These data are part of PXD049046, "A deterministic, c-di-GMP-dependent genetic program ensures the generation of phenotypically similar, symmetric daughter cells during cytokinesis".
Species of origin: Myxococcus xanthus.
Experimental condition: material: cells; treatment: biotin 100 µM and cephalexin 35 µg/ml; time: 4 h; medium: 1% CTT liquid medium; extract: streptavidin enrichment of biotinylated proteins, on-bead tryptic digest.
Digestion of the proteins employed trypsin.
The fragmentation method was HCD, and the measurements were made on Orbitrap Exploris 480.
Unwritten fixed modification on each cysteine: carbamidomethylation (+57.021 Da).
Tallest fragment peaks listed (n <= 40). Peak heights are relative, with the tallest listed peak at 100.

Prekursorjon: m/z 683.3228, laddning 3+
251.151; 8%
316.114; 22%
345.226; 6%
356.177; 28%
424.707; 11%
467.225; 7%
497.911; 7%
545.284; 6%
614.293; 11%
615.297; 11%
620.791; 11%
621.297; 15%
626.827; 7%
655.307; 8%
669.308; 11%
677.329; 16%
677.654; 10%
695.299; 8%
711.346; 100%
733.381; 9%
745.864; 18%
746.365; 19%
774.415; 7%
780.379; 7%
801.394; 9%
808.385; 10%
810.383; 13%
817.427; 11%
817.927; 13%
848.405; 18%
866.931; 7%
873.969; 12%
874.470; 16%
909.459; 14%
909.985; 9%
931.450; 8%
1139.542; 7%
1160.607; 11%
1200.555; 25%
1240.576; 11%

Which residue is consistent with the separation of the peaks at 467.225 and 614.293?
The separation is 147.068, consistent with phenylalanine (F) at residue mass 147.068.

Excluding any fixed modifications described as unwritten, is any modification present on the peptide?
No, there is none to report.

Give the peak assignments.
467.225 is y3 +YER | 614.293 is y4 +F | 711.346 is y5 +P | 356.177 is y5++ | 848.405 is y6 +H | 424.707 is y6++ | 1240.576 is y9 +TYQ | 620.791 is y9++ | 677.329 is y10++ +L | 745.864 is y11++ +H | 810.383 is y12++ +E | 866.931 is y13++ +L | 931.450 is y14++ +E | 621.297 is y14+++ | 316.114 is b3 +GEE | 695.299 is b6 +LEH | 808.385 is b7 +L | 1200.555 is b10 +TYQ | 669.308 is b11++ +H | 251.151 is int HL | 746.365 is y11++ iso1

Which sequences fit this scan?
GEELEHLTYQHPFYER
ID confidence: 99%